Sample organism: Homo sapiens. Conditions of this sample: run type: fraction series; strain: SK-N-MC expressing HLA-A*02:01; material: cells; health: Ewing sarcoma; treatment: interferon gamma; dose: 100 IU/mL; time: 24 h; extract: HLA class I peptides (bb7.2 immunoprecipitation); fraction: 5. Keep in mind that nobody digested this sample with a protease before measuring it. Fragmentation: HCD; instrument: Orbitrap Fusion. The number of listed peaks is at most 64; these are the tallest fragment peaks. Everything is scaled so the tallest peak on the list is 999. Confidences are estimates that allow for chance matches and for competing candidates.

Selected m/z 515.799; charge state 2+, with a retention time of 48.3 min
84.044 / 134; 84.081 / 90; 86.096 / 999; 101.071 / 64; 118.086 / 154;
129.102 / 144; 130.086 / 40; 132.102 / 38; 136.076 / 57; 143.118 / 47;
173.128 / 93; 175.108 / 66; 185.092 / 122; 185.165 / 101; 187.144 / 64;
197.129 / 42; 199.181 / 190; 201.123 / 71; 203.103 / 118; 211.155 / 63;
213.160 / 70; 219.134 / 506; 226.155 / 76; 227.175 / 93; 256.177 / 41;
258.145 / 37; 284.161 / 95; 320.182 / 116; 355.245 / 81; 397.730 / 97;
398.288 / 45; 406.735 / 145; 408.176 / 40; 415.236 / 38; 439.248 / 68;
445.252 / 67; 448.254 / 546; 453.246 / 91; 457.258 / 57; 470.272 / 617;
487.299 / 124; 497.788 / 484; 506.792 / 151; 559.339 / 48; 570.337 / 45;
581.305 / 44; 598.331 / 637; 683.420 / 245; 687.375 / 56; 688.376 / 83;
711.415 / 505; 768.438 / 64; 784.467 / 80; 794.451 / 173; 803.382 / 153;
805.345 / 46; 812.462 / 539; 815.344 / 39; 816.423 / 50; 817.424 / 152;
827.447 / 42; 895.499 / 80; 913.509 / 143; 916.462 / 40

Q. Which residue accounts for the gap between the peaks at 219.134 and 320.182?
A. Peak-to-peak difference 101.048; matches threonine (T), residue mass 101.048.

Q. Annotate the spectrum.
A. 118.086 is y1, 219.134 is y2, 320.182 is y3, 256.177 is b2, 355.245 is b3, 470.272 is b4, 598.331 is b5, 711.415 is b6, 812.462 is b7, 406.735 is b7++, 913.509 is b8, 457.258 is b8++, 201.123 is y2-H2O, 453.246 is b4-NH3, 581.305 is b5-NH3, 794.451 is b7-H2O, 397.730 is b7-H2O++, 895.499 is b8-H2O, 448.254 is b8-H2O++, 570.337 is a5, 683.420 is a6, 784.467 is a7, 506.792 is prec-H2O++, 175.108 is int TT-CO, 185.092 is int TT-H2O, 203.103 is int TT, 84.044 is immonium Q-NH3, 86.096 is immonium L/I, 101.071 is immonium Q

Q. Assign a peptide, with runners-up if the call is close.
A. RVVDQITTV 0.99